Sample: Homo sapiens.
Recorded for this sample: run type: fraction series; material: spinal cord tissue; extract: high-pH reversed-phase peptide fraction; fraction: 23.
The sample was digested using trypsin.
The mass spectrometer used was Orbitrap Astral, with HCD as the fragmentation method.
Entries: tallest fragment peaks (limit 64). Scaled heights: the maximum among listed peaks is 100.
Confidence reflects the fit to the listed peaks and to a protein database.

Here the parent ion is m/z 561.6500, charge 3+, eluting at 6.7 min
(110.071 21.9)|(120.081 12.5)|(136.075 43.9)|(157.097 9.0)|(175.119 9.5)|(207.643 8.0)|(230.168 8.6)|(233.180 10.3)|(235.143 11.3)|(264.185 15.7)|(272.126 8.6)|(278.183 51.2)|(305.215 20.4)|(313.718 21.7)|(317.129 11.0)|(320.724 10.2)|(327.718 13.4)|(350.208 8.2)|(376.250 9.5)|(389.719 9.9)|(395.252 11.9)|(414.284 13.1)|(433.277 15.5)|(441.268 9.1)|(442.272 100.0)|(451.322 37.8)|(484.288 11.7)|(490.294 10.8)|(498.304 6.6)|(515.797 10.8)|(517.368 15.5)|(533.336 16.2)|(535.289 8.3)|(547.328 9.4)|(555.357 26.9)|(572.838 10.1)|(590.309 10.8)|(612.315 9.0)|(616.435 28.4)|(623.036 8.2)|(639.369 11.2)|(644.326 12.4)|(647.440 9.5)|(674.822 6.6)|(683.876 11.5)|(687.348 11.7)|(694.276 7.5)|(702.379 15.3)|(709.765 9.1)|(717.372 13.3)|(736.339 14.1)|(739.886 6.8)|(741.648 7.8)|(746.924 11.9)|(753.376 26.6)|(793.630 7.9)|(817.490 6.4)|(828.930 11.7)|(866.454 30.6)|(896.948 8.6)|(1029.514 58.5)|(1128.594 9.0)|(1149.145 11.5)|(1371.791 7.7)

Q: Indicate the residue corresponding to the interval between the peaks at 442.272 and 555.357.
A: Measured gap 113.085 versus residue mass 113.084: a match to leucine or isoleucine (L/I).

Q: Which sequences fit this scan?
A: [+304.2071]-HIVYLYGVC[+57.0215]VR, high, 99%

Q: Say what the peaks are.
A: 110.071: imm. H, 136.075: imm. Y, 157.097: int. GV, 175.119: y1, 278.183: b2(2+), 305.215: tag ion, 317.129: int. GVC[+57.0215], 327.718: b3(2+), 414.284: a1, 442.272: b1, 547.328: b6(2+), 555.357: b2, 590.309: y5, 736.339: y6-17, 753.376: y6, 817.490: b4, 866.454: y7, 1029.514: y8, 1128.594: y9

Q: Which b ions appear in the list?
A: b1, b2, b3, b4 and b6.

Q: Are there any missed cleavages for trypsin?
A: No missed cleavages.

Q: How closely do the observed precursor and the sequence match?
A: Error -1.0 ppm vs. calculated m/z 561.6506.

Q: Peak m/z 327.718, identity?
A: m/z 327.718 is labelled b3(2+), which refers to the first 3 residues (HIV), charge 2+.